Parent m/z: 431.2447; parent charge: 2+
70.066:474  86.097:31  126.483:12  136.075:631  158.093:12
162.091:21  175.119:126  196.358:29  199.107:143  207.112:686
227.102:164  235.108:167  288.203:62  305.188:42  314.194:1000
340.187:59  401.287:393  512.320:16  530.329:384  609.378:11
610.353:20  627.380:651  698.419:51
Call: YAPEILR 99%
Modified residues: none
Mass error: -0.9 ppm
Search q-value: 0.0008
Protein's organism: Sordaria macrospora
Observed mass: 860.475 Da
Cleavage: one end was not made by the enzyme
Fragment ions:
| m/z | ion |
|---|---|
| 70.066 | imm(P) |
| 86.097 | imm(L/I) |
| 136.075 | imm(Y) |
| 158.093 | y1-NH3 |
| 175.119 | y1 |
| 199.107 | int(PE-CO) |
| 207.112 | a2 |
| 227.102 | int(PE) |
| 235.108 | b2 |
| 288.203 | y2 |
| 305.188 | y5-H2O²⁺ |
| 314.194 | y5²⁺ |
| 340.187 | int(PEI) |
| 401.287 | y3 |
| 512.320 | y4-H2O |
| 530.329 | y4 |
| 610.353 | y5-NH3 |
| 627.380 | y5 |
| 698.419 | y6 |

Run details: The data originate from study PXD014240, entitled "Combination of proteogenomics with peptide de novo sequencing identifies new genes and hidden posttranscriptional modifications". The sample was taken from Sordaria macrospora. The sample: strain: R19027 (wild type); genotype: wild type; genome: PRJNA391581; material: mycelium; time: 7 days; medium: BMM liquid medium; method: trypsin digestion, pH 8. enzyme=trypsin.